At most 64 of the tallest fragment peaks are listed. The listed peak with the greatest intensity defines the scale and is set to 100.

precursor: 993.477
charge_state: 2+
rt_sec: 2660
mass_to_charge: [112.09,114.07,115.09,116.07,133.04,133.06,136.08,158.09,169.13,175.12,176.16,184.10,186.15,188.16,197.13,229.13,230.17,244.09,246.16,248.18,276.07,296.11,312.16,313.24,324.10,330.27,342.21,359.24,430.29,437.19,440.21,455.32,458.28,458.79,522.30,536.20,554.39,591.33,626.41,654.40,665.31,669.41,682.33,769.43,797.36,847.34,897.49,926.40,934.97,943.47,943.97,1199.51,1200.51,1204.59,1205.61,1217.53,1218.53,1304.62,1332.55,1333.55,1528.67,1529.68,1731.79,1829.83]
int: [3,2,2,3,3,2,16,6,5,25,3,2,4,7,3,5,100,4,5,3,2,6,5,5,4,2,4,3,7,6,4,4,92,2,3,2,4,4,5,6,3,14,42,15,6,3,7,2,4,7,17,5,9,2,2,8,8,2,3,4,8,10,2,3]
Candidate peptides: {"(+229.16)-K(+100.02)PVDQYEDC(+57.02)YLAR": "90%"}
Calculated monoisotopic mass: 1984.9403 Da; Matched intensity: 79%; Backbone bonds with an ion: 11 of 12; Source protein: Serotransferrin (Tf, Q921I1); Protein positions: 252-264; Species: Mus musculus; Precursor neutral mass: 1984.939 Da
Peaks accounted for:
175.12 y1
246.16 y2
359.24 y3
522.30 y4
682.33 y5
797.36 y6
926.40 y7
1217.53 y9
1332.55 y10
1528.67 y12
458.28 b1
654.40 b3
769.43 b4
897.49 b5
1304.62 b8
158.09 y1-NH3
229.13 y2-NH3
342.21 y3-NH3
665.31 y5-NH3
1199.51 y9-H2O
430.29 a1
626.41 a3
169.13 PV-CO internal
197.13 PV internal
244.09 DQ internal
276.07 DC(+57.02) internal
296.11 C(+57.02)Y-CO internal
312.16 PVD internal
324.10 C(+57.02)Y internal
437.19 C(+57.02)YL internal
440.21 PVDQ internal
536.20 DQYE internal
112.09 Imm-R-NH3
133.04 Imm-C(cam)
136.08 Imm-Y
230.17 tag ion
1218.53 y9 M+1
1529.68 y12 M+1

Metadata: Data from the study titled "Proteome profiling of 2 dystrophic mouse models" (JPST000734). Sample organism: Mus musculus. Experimental condition: strain: C57BL/6 background; material: tibialis anterior muscle; health: mixed: healthy and Duchenne muscular dystrophy models; time: 16 weeks of age; multiplexed genotypes: wild type, mdx, mdx52 (3 mice each); fraction: IEF fraction 10. Digestion protease: trypsin. Instrument = Q Exactive; fragmentation = HCD.